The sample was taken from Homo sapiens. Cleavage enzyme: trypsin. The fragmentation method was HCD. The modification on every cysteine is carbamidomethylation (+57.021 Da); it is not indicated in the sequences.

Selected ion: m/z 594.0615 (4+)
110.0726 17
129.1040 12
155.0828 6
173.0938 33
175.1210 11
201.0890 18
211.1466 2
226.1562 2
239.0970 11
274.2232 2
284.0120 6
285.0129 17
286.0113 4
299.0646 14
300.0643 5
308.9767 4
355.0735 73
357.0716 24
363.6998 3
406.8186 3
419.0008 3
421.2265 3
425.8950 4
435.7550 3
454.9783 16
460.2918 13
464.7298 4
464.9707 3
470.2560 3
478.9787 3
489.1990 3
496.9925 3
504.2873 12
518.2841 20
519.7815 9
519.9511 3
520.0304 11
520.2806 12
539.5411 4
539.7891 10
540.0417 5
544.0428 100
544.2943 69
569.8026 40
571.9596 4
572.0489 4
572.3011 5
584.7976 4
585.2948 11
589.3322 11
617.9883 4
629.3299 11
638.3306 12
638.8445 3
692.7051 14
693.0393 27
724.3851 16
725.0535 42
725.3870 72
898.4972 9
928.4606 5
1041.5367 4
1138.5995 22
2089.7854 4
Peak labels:
175.12: y1
460.29: y4
589.33: y5
363.70: y6^2
928.46: y8
464.73: y8^2
1041.54: y9
1138.60: y10
569.80: y10^2
638.33: y11^2
425.90: y11^3
692.71: y18^3
519.78: y18^4
725.05: y19^3
544.04: y19^4
201.09: b2
572.30: y5-NH3
629.33: y11-H2O^2
173.09: a2
110.07: imm(H)
520.03: y18^4 iso1
520.28: y18^4 iso2
544.29: y19^4 iso1
693.04: y18^3 iso1
725.39: y19^3 iso1
ID: AEPPKTHVTHHPLSDHEATLR
Probability: 99%
Modifications: none
Elemental formula: C103H161N33O32
Intensity explained: 63%
Backbone bonds with an ion: 10 of 20
Precursor neutral mass: 2372.217 Da